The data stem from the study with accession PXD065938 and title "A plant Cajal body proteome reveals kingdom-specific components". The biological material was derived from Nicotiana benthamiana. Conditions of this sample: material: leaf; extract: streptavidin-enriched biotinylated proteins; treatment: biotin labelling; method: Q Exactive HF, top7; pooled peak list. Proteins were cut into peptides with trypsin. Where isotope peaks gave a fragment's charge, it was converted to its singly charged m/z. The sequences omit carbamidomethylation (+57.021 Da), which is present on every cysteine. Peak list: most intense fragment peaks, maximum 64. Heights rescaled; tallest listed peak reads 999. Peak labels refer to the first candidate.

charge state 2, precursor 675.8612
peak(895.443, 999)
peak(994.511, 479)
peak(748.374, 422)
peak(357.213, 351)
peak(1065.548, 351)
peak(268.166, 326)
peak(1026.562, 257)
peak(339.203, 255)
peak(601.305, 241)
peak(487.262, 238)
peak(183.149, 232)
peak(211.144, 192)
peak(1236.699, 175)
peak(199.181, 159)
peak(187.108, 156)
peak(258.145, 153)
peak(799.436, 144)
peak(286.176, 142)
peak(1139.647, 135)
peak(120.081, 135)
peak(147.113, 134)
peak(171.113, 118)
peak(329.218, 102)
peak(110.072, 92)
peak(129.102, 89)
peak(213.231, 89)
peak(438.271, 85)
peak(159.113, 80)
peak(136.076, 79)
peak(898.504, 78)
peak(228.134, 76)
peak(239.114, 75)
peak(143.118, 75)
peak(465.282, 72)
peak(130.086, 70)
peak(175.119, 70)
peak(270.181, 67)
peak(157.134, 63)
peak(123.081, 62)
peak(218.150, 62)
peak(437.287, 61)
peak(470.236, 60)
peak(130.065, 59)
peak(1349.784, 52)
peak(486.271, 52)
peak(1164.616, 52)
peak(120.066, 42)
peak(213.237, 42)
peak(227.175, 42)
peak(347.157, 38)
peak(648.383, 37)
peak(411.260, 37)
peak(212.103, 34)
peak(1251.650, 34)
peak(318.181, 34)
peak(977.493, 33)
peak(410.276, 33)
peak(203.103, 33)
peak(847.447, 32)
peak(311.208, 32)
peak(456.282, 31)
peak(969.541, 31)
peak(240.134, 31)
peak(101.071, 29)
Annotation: y1 175.119 | y4 487.262 | y5 601.305 | y6 748.374 | y7 895.443 | y8 994.511 | y9 1065.548 | y10 1164.616 | y11 1251.650 | b2 187.108 | b3 286.176 | b4 357.213 | b5 456.282 | y4-17 470.236 | y8-17 977.493 | b3-18 268.166 | b4-18 339.203 | b5-18 438.271 | a2 159.113 | a4 329.218 | internal VA-28 143.118 | internal VA 171.113 | internal NP 212.103 | internal SVA-18 240.134 | internal SVA 258.145 | internal VAV 270.181 | internal AVF 318.181 | imm Q 101.071 | imm F 120.081
Match: VSVAVFFNPSQR
Confidence in the match: 0.99
PTMs: none; Molecular formula: C62H95N17O17; Monoisotopic mass: 1349.7092 Da; Explained intensity: 64%; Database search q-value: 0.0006; Residues the ladder does not order: P9-Q11